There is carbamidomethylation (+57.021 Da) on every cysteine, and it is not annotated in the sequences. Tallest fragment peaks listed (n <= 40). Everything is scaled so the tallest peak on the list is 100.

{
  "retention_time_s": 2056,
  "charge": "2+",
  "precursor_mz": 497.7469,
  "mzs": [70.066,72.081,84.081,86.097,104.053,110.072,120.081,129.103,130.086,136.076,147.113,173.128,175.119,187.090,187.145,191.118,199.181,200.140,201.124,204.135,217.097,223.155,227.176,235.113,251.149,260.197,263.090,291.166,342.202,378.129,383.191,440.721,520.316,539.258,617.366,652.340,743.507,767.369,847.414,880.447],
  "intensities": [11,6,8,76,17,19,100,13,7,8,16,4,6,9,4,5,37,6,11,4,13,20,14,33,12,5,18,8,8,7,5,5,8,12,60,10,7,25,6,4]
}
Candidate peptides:
1. FDDPPYLK (confidence 0.99)
Mods: none | Elemental formula: C48H67N9O14 | Matched intensity: 50% | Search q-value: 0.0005 | From protein: Cytosolic purine 5'-nucleotidase (PSYICH_LOCUS2257, A0A9P0CLU3) | Protein positions: 56-63 | Species: Psylliodes chrysocephalus
Fragment matches:
70.07,immonium P
84.08,immonium K-NH3
86.10,immonium L/I
120.08,immonium F
129.10,y1-H2O
130.09,y1-NH3
136.08,immonium Y
147.11,y1
260.20,y2
378.13,b3
520.32,y4
617.37,y5
847.41,y7

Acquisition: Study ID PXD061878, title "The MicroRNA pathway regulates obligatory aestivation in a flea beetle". The material is from Psylliodes chrysocephalus. Experimental condition: material: whole body, adult females (pool of 4). Cleavage enzyme: trypsin. Acquisition: HCD on Q Exactive.